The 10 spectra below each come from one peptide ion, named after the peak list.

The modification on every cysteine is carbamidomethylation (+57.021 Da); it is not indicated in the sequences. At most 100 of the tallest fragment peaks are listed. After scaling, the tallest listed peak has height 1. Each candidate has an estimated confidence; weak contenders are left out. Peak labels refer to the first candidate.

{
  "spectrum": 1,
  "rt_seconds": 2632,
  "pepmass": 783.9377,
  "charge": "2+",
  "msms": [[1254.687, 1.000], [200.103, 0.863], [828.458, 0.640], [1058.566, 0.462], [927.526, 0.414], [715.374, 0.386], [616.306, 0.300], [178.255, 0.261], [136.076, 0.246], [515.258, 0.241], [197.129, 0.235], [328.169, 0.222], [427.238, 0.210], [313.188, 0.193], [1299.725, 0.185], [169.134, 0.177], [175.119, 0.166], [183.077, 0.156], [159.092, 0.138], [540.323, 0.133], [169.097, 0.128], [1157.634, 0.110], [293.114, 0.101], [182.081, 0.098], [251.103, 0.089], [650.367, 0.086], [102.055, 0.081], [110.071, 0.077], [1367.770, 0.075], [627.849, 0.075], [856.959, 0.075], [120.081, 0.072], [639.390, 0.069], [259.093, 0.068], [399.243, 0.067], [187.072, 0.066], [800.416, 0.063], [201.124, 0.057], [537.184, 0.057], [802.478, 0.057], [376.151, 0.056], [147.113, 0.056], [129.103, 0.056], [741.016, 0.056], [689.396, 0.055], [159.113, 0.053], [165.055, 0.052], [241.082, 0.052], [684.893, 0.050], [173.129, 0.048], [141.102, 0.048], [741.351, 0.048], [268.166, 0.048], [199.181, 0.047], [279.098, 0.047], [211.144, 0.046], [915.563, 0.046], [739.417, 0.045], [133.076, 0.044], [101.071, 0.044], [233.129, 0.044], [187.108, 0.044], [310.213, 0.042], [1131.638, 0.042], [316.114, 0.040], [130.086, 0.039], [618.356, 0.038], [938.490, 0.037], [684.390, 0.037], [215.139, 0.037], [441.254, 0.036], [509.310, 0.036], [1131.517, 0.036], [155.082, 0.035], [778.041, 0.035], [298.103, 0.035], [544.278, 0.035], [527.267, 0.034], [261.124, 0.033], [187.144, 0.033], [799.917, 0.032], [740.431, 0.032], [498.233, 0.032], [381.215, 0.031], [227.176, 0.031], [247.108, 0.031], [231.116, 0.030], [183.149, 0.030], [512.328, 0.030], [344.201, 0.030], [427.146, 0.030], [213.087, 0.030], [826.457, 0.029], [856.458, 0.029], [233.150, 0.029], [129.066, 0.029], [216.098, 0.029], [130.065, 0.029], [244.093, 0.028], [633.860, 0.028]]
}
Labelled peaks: y1+ (175.119), y4+ (515.258), y5+ (616.306), y6+ (715.374), y7+ (828.458), y8+ (927.526), y9+ (1058.566), y10+ (1157.634), y11+ (1254.687), y11++ (627.849), y12+ (1367.770), y12++ (684.390), b2+ (200.103), b3+ (313.188), b5+ (509.310), b7+ (739.417), y4-NH3+ (498.233), b2-NH3+ (183.077), int(PV-CO) (169.134), int(VT-CO) (173.129), int(LP-CO) (183.149), int(PV) (197.129), int(VT) (201.124), int(LP) (211.144), int(QD-CO) (216.098), int(VM) (231.116), int(QD) (244.093), int(LPV) (310.213), int(PVM) (328.169), int(MVI) (344.201), int(PVMV) (427.238), int(LPVM) (441.254), int(PVMVI) (540.323), int(PVMVIV) (639.390), imm. Q (101.071), y12++ isotope (684.893)
What it could be:
  AQLPVMVIVTPQDR [confident, 99%]
Cleavages seen: 10 of 13; Taxon: Homo sapiens; Precursor neutral mass: 1565.861 Da

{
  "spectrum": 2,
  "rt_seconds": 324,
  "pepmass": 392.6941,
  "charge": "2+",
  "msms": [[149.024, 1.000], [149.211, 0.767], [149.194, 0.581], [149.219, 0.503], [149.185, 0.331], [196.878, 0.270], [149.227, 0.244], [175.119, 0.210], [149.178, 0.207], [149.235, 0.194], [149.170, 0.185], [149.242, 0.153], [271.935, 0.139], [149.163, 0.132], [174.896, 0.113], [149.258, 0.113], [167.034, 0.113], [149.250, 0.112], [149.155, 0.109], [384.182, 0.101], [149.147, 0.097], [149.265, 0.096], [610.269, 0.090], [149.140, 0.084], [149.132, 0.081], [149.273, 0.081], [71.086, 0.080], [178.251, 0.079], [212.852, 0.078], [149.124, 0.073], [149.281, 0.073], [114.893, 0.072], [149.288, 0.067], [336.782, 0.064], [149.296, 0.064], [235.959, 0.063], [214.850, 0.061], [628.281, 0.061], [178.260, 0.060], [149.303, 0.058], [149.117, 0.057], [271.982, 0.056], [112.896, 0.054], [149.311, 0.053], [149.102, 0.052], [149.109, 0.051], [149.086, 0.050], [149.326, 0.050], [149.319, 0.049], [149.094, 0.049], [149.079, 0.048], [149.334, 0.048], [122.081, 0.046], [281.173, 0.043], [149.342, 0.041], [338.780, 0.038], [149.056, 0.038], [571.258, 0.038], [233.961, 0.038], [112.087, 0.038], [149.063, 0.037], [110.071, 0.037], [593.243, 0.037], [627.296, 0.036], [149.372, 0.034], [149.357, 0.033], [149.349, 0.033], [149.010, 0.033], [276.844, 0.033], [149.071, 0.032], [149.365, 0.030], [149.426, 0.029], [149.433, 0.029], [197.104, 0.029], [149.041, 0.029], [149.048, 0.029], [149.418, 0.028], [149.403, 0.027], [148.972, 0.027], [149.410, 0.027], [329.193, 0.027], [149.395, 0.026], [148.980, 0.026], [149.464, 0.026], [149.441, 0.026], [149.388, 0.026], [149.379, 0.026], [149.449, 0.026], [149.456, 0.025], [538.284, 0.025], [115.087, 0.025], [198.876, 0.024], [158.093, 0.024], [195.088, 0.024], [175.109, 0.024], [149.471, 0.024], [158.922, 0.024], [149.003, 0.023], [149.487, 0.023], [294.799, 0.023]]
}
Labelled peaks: y1+ (175.119), y5+ (571.258), y6+ (628.281), b6+ (610.269), y1-NH3+ (158.093), b2-NH3+ (197.104), b6-NH3+ (593.243), precursor-NH3++ (384.182), imm. H (110.071), imm. R-NH3 (112.087)
What it could be:
  RGHSGDR [fairly confident, 85%]
  something unlisted [doubtful, 15%]
Cleavages seen: 3 of 6; Taxon: Homo sapiens; Precursor neutral mass: 783.374 Da

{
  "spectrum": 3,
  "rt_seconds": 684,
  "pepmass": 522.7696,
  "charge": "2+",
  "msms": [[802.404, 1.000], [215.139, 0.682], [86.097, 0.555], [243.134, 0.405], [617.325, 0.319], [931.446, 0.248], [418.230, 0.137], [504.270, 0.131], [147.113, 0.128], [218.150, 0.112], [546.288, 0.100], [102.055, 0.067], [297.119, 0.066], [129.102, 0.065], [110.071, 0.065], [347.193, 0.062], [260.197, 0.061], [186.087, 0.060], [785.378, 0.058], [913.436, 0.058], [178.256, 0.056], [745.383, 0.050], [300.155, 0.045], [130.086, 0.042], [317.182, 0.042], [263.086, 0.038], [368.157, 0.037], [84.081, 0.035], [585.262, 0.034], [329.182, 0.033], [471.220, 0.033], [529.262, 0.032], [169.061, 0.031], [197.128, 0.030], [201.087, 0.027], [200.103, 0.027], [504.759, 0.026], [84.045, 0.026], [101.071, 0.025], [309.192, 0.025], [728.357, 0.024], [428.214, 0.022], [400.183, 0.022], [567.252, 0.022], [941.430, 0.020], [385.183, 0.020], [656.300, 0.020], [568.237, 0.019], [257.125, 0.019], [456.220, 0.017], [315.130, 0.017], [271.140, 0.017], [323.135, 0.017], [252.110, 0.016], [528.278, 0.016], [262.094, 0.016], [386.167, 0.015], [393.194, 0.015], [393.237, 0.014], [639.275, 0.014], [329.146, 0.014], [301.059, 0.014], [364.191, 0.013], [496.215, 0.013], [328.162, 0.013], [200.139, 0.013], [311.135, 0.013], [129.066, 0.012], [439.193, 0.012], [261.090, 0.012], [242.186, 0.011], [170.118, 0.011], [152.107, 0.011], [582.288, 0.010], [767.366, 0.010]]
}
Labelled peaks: y1+ (147.113), y2+ (218.150), y3+ (347.193), y4+ (418.230), y5+ (546.288), y6+ (617.325), y7+ (745.383), y8+ (802.404), y9+ (931.446), b2+ (243.134), b3+ (300.155), b4+ (428.214), y1-H2O+ (129.102), y1-NH3+ (130.086), y2-H2O+ (200.139), y3-H2O+ (329.182), y5-H2O+ (528.278), y5-NH3+ (529.262), y7-NH3+ (728.357), y7-H2O++ (364.191), y8-NH3+ (785.378), y8-NH3++ (393.194), y9-H2O+ (913.436), a2+ (215.139), int(GQ) (186.087), int(QA) (200.103), int(AE) (201.087), int(GQA) (257.125), int(AQA) (271.140), int(EGQ-H2O) (297.119), int(QAE-H2O) (311.135), int(EGQ) (315.130), int(QAQ) (328.162), int(QAE) (329.146), int(GQAQ) (385.183), int(EGQA) (386.167), int(AQAE) (400.183), imm. E-H2O (84.045), imm. K-NH3 (84.081), imm. L/I (86.097), imm. Q (101.071), imm. E (102.055)
What it could be:
  LEGQAQAEAK [confident, 99%]
Cleavages seen: 9 of 9; Taxon: Homo sapiens; Precursor neutral mass: 1043.525 Da

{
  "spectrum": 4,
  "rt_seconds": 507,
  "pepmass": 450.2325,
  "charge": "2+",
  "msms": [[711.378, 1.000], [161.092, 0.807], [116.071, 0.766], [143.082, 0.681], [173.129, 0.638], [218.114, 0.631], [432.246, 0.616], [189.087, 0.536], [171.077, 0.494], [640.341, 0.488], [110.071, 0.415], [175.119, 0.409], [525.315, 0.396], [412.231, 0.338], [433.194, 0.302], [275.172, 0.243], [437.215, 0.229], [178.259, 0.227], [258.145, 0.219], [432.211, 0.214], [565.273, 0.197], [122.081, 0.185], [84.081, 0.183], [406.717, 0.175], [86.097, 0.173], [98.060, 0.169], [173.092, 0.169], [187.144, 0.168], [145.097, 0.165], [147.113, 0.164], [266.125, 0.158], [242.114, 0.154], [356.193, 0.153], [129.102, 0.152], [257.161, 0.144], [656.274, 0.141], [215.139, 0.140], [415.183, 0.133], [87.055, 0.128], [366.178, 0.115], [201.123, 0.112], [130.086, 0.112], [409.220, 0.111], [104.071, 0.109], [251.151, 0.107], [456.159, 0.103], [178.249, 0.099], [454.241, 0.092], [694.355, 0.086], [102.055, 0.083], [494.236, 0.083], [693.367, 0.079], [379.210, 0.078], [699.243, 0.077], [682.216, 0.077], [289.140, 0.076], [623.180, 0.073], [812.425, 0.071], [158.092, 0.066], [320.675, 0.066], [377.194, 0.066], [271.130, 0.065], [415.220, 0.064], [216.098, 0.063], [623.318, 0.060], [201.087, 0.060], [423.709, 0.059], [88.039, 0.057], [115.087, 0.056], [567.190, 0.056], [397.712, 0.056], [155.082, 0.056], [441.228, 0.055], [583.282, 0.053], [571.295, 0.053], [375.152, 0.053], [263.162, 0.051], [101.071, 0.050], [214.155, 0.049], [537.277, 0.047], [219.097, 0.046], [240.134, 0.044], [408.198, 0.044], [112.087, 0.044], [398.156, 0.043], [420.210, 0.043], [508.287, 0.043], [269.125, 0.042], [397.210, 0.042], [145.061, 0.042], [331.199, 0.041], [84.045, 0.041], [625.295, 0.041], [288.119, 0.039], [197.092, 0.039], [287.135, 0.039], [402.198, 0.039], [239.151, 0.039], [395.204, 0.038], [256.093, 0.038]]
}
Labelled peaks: y1+ (147.113), y2+ (275.172), y3+ (412.231), y4+ (525.315), y4++ (263.162), y5+ (640.341), y5++ (320.675), y6+ (711.378), y6++ (356.193), y7+ (812.425), y7++ (406.717), b2+ (189.087), b4+ (375.152), b6+ (625.295), y1-H2O+ (129.102), y1-NH3+ (130.086), y2-H2O+ (257.161), y2-NH3+ (258.145), y3-NH3+ (395.204), y4-NH3+ (508.287), y5-NH3+ (623.318), y6-H2O+ (693.367), y6-NH3+ (694.355), y7-H2O++ (397.712), b2-H2O+ (171.077), b3-H2O+ (242.114), a2+ (161.092), precursor-H2O++ (441.228), int(TAD) (288.119), int(DLH) (366.178), int(LHQ) (379.210), int(ADLH) (437.215), int(DLHQ) (494.236), imm. Q-NH3 (84.045), imm. K-NH3 (84.081), imm. L/I (86.097), imm. D (88.039), imm. Q (101.071), imm. H (110.071)
What it could be:
  STADLHQK [confident, 99%]
Cleavages seen: 7 of 7; Taxon: Homo sapiens; Precursor neutral mass: 898.450 Da

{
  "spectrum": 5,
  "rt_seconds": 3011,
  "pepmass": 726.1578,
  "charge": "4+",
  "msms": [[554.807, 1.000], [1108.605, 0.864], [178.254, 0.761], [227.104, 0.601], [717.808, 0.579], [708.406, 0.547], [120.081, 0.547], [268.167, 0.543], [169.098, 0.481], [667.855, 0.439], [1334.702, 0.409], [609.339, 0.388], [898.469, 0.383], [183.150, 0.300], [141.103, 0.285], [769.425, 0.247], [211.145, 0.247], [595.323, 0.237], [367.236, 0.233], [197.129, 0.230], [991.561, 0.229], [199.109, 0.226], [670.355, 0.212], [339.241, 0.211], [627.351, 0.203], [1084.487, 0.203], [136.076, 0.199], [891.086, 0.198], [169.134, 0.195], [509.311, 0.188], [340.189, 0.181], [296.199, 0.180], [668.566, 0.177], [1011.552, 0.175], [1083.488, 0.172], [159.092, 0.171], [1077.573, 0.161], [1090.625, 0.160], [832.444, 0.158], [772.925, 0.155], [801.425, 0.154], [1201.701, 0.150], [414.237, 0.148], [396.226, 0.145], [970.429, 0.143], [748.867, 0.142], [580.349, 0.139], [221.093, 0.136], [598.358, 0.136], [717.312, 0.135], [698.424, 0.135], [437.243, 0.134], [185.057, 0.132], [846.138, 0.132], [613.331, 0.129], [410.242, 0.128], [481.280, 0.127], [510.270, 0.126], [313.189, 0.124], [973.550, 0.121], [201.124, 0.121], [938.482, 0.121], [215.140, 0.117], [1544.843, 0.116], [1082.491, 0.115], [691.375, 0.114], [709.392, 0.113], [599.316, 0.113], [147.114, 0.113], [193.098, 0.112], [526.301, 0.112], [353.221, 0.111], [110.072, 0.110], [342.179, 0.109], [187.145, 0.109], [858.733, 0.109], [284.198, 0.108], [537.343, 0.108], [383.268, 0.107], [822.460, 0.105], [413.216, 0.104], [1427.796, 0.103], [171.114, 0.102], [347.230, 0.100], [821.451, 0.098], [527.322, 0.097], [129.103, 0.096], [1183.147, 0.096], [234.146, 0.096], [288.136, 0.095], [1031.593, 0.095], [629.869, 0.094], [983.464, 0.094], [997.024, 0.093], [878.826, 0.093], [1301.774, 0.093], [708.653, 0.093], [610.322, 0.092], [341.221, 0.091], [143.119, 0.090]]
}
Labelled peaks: y1+ (147.114), y2+ (234.146), y3+ (347.230), y5+ (599.316), y6+ (670.355), y7+ (769.425), y8+ (898.469), y9+ (1011.552), y10+ (1108.605), y10++ (554.807), y12+ (1334.702), y12++ (667.855), y14+ (1544.843), y14++ (772.925), y15++ (822.460), y22++ (1183.147), y25+++ (878.826), y27++++ (708.406), b2+ (169.098), b3+ (268.167), b4+ (367.236), b6+ (537.343), b13++ (629.869), y1-H2O+ (129.103), y11-H2O++ (610.322), a2+ (141.103), a4+ (339.241), int(GIL) (284.198), int(PVV) (296.199), int(LPE) (340.189), int(PVVG) (353.221), int(VGIL) (383.268), int(PLPE) (437.243), imm. H (110.072), y27++++ isotope (708.653)
What it could be:
  APVVGILVLDGHSVPLPEPLEVAHDLSK [confident, 99%]
Cleavages seen: 17 of 27; Taxon: Homo sapiens; Precursor neutral mass: 2900.602 Da

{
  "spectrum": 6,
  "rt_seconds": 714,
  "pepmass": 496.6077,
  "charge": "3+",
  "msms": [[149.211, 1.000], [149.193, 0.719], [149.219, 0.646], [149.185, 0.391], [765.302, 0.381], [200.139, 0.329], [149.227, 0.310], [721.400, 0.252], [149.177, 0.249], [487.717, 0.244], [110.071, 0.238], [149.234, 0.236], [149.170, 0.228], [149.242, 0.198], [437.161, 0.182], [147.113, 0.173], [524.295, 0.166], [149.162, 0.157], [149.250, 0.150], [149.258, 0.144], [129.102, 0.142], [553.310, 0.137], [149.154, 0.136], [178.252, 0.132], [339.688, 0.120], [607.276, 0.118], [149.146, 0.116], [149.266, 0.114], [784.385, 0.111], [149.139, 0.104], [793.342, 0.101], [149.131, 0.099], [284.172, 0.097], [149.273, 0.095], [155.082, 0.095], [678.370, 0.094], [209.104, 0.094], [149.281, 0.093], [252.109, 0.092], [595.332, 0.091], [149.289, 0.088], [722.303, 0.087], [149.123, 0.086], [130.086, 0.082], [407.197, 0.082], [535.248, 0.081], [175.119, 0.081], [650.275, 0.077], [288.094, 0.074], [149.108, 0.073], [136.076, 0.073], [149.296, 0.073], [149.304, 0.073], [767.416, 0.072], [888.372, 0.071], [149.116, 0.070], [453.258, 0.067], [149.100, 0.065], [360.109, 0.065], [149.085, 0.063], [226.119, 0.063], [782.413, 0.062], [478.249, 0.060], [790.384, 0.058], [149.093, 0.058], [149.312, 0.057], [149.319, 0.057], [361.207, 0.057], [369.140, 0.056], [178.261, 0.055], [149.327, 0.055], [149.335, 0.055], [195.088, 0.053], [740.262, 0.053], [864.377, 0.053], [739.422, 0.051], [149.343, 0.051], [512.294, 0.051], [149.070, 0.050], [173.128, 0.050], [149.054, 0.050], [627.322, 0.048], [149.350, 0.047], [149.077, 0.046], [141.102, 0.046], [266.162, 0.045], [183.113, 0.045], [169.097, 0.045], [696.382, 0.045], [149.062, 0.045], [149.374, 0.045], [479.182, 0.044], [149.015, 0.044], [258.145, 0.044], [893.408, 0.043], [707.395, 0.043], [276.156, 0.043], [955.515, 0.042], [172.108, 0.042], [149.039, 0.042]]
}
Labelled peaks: y1+ (147.113), y2+ (284.172), y5+ (553.310), y7+ (721.400), y7++ (361.207), b5+ (453.258), b6+ (524.295), b7+ (595.332), b8+ (696.382), b9+ (767.416), y1-H2O+ (129.102), y1-NH3+ (130.086), y2-H2O+ (266.162), b8-H2O+ (678.370), b8-H2O++ (339.688), a9+ (739.422), imm. H (110.071)
What it could be:
  RGAPAAATAPAPTAHK [fairly confident, 90%]
Cleavages seen: 8 of 15; Taxon: Homo sapiens; Precursor neutral mass: 1486.801 Da

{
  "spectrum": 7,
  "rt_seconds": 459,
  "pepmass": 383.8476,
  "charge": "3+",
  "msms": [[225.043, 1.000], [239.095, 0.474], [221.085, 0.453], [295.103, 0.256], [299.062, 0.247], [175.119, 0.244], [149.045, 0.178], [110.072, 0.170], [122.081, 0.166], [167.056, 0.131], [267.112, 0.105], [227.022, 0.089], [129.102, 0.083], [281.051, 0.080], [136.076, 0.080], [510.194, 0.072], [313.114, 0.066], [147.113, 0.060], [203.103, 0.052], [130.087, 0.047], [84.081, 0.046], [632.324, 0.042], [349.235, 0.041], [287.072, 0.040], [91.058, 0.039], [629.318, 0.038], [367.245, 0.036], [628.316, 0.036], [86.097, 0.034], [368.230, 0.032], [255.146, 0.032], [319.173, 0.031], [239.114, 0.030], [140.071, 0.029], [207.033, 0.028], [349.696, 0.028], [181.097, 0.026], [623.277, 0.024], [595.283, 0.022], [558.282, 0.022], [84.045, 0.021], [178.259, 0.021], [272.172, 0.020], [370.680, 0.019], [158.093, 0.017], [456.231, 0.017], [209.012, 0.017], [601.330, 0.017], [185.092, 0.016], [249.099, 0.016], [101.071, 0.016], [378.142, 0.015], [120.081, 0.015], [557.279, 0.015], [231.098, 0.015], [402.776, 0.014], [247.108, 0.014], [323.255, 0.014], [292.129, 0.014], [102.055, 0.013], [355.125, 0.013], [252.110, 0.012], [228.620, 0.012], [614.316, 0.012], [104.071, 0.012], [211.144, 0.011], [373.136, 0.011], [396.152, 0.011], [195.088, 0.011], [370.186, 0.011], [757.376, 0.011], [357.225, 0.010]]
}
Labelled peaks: y1+ (175.119), y3+ (319.173), y4+ (456.231), y4++ (228.620), y5+ (557.279), y6+ (628.316), b2+ (231.098), y1-NH3+ (158.093), a2+ (203.103), imm. E-H2O (84.045), imm. Q (101.071), imm. E (102.055), imm. H (110.072), imm. Y (136.076)
What it could be:
  TEYQATHGSR [fairly confident, 90%]
Cleavages seen: 6 of 9; Taxon: Homo sapiens; Precursor neutral mass: 1148.521 Da

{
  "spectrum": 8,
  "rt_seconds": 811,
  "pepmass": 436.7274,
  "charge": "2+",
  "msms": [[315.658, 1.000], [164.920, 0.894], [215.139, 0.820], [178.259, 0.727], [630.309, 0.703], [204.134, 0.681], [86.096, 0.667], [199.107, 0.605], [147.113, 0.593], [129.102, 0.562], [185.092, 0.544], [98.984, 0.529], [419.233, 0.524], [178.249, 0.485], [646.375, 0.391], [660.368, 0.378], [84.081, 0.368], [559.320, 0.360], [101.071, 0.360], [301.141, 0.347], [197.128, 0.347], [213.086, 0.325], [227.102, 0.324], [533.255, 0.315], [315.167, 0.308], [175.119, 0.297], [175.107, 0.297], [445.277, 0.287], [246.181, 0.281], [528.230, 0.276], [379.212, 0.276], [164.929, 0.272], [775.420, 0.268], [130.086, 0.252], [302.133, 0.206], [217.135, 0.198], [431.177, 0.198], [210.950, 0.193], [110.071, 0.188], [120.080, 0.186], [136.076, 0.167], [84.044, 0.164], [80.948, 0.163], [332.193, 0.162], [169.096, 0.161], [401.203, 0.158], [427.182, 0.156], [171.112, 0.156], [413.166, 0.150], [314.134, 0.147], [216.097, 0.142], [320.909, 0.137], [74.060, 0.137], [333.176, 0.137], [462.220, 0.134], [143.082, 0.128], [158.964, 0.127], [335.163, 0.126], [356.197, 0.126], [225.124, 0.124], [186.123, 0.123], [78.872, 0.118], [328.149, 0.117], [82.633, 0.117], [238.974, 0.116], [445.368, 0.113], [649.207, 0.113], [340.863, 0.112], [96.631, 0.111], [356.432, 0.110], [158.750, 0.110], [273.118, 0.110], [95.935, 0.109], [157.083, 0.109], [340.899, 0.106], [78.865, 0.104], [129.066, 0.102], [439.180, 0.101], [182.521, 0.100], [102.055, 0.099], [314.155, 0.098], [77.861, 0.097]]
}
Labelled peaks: y1+ (147.113), y2+ (204.134), y3+ (332.193), y4+ (445.277), y5+ (559.320), y6+ (660.368), y7++ (379.212), b2+ (213.086), b3+ (314.134), y1-H2O+ (129.102), y1-NH3+ (130.086), y2-H2O+ (186.123), y3-NH3+ (315.167), a2+ (185.092), imm. T (74.060), imm. Q-NH3 (84.044), imm. K-NH3 (84.081), imm. L/I (86.096), imm. Q (101.071)
What it could be:
  DPTNLQGK [confident, 99%]
Cleavages seen: 7 of 7; Precursor neutral mass: 871.440 Da

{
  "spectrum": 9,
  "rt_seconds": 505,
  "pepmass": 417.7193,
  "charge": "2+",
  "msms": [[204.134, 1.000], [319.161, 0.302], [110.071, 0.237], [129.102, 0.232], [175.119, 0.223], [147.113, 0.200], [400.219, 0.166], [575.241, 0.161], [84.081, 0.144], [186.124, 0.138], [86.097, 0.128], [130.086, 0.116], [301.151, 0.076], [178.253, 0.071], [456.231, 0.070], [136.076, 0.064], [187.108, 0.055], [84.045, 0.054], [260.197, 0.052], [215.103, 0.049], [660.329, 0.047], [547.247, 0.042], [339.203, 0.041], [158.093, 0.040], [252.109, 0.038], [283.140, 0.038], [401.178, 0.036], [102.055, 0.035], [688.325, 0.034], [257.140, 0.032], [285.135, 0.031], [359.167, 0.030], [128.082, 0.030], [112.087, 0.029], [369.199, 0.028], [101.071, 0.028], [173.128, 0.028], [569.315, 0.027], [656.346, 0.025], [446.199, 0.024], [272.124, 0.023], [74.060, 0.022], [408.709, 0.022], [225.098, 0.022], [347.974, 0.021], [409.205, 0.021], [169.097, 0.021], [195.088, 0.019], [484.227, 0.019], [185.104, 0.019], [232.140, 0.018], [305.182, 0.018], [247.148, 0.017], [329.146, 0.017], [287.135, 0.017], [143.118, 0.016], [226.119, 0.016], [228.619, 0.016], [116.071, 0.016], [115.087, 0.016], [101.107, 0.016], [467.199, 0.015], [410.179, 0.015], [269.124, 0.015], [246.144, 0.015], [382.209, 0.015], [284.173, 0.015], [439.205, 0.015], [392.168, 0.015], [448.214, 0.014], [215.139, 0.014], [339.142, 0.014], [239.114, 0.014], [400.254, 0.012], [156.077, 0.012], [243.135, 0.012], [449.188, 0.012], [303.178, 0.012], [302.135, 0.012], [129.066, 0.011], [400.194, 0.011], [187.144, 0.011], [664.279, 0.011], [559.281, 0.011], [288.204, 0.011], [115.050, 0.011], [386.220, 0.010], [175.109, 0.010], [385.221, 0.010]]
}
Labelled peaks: y1+ (147.113), y2+ (260.197), b3+ (359.167), b4+ (446.199), b5+ (575.241), b6+ (688.325), y1-H2O+ (129.102), y1-NH3+ (130.086), a5+ (547.247), a6+ (660.329), precursor-NH3++ (409.205), imm. E-H2O (84.045), imm. K-NH3 (84.081), imm. L/I (86.097), imm. K (101.107), imm. E (102.055), imm. R-NH3 (112.087)
What it could be:
  RSDSELK [fairly confident, 95%]
Cleavages seen: 4 of 6; Taxon: Homo sapiens; Precursor neutral mass: 833.424 Da

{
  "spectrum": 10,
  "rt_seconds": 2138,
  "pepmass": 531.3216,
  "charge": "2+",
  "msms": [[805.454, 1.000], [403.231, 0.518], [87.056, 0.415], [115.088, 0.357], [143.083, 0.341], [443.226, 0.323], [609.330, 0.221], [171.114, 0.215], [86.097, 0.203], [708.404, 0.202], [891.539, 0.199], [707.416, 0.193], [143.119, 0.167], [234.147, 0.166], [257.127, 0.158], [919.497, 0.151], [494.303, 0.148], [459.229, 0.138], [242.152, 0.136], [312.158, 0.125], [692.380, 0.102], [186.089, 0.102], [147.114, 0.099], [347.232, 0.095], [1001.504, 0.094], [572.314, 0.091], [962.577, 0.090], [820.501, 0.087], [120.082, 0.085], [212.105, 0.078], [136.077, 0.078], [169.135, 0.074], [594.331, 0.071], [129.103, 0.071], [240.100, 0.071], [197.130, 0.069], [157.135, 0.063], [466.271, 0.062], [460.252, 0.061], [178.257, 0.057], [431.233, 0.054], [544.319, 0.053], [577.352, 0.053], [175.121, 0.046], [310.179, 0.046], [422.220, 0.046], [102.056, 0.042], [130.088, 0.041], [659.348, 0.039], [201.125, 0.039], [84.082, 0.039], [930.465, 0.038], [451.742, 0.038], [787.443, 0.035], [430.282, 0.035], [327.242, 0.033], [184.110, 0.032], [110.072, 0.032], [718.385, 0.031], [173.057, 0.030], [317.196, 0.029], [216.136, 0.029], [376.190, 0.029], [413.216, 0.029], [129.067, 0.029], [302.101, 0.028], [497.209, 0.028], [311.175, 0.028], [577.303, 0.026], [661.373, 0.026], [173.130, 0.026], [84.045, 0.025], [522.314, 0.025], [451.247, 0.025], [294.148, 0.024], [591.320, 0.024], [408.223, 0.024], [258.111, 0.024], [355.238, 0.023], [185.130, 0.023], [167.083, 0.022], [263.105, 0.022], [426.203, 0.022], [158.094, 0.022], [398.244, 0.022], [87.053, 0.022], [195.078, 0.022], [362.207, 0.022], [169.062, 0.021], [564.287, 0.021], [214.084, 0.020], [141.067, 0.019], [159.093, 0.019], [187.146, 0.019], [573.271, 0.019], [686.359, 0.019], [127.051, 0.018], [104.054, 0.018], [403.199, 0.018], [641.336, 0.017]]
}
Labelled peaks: y1+ (147.114), y2+ (310.179), y4+ (466.271), y5+ (594.331), y6+ (707.416), y7+ (820.501), y8+ (891.539), y9+ (962.577), b2+ (171.114), b3+ (242.152), b4+ (355.238), y1-H2O+ (129.103), y1-NH3+ (130.088), y5-NH3+ (577.303), a2+ (143.119), a4+ (327.242), int(LQGV) (398.244), imm. Q-NH3 (84.045), imm. K-NH3 (84.082), imm. L/I (86.097), imm. Y (136.077)
What it could be:
  VAAILQGVYK [confident, 99%]
Cleavages seen: 8 of 9; Taxon: Homo sapiens; Precursor neutral mass: 1060.629 Da

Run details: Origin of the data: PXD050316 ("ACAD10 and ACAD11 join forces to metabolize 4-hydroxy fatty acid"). The sample was prepared from Homo sapiens. The study examines how ACAD10 and ACAD11 metabolize 4-hydroxy fatty acids and how ACAD10 is internally cleaved during maturation. This dataset contains proteomic analysis of HA-tagged ACAD10 pulled down from HepG2 cells, used to map the internal cleavage site of ACAD10 by searching with trypsin or GluC (semi-specific) digestion settings. Sample details: material: cell lysate affinity pull-down; extract: anti-HA pull-down. The proteins underwent trypsin digestion. Spectra were recorded on Orbitrap Fusion Lumos using HCD fragmentation.